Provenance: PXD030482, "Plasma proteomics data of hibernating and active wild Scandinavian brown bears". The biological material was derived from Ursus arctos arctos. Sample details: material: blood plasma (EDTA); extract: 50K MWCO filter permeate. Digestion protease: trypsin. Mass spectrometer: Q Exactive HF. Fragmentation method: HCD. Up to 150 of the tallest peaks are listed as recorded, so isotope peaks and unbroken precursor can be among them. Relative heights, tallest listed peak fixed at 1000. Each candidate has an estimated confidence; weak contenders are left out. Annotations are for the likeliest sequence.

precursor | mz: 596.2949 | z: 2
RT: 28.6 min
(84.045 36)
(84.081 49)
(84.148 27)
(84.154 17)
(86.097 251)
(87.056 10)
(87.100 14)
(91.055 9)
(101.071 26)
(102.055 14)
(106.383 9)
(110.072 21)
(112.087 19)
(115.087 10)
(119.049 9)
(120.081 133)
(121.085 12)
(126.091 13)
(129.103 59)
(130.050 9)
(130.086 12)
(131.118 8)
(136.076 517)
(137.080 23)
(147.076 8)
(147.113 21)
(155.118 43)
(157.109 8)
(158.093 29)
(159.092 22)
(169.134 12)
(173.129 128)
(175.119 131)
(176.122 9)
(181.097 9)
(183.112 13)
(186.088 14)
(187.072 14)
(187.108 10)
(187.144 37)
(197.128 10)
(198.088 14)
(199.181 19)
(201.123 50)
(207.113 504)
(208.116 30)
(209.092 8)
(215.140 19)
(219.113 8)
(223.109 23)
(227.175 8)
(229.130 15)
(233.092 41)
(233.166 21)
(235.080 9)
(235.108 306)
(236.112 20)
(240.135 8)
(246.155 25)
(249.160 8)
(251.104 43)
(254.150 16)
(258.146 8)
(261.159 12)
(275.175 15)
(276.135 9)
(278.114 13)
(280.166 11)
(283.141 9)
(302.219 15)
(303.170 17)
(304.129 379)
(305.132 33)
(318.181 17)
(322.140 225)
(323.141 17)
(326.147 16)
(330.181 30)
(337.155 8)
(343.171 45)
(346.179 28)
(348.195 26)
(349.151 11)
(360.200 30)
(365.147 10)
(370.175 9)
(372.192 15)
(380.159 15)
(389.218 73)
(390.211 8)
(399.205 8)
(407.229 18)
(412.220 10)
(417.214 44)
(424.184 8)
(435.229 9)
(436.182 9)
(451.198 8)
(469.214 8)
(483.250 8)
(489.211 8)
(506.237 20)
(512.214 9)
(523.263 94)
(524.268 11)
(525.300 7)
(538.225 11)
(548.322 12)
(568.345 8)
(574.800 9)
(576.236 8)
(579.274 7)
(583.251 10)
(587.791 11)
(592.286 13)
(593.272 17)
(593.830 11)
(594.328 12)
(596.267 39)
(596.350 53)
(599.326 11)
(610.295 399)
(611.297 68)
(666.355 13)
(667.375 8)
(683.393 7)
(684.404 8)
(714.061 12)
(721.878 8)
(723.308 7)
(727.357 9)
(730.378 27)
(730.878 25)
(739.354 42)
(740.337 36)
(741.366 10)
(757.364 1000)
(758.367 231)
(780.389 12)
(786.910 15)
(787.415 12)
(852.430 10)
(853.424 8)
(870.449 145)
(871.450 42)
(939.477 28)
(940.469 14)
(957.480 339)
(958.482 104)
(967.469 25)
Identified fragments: immonium L/I = 86.097 | immonium N = 87.056 | immonium L/I isotope = 87.100 | immonium R-17 = 112.087 | immonium F = 120.081 | immonium F isotope = 121.085 | immonium Y = 136.076 | immonium Y isotope = 137.080 | y(1)-18 = 157.109 | y(1)-17 = 158.093 | internal SL-28 = 173.129 | y(1) = 175.119 | y(1) isotope = 176.122 | internal SL-18 = 183.112 | internal NA = 186.088 | internal SL = 201.123 | a(2) = 207.113 | a(2) isotope = 208.116 | internal YS-28 = 223.109 | y(2)-17 = 229.130 | internal YS-18 = 233.092 | internal LF-28 = 233.166 | b(2) = 235.108 | b(2) isotope = 236.112 | y(2) = 246.155 | internal YS = 251.104 | internal LF = 261.159 | internal YN = 278.114 | b(3)-18 = 304.129 | b(3)-18 isotope = 305.132 | b(3) = 322.140 | b(3) isotope = 323.141 | internal SLF-18 = 330.181 | y(3)-17 = 343.171 | internal SLF = 348.195 | internal YNA = 349.151 | y(3) = 360.200 | internal SYN = 365.147 | a(4) = 407.229 | b(4)-18 = 417.214 | b(4) = 435.229 | internal SYNA = 436.182 | y(4)-17 = 506.237 | internal FSYN = 512.214 | y(4) = 523.263 | y(4) isotope = 524.268 | y(5)-18 = 592.286 | y(5)-17 = 593.272 | y(5) = 610.295 | y(5) isotope = 611.297 | y(6)-18 = 739.354 | y(6)-17 = 740.337 | y(6) = 757.364 | y(6) isotope = 758.367 | y(7)-18 = 852.430 | y(7) = 870.449 | y(7) isotope = 871.450 | y(8)-18 = 939.477 | y(8) = 957.480 | y(8) isotope = 958.482
Candidate sequences:
- AYSLFSYNAR (confidence 0.99)
Mods: none | Chemical formula: C55H78N14O16 | Calculated mass: 1190.5720 Da | Residues whose order the peaks leave open: A1-Y2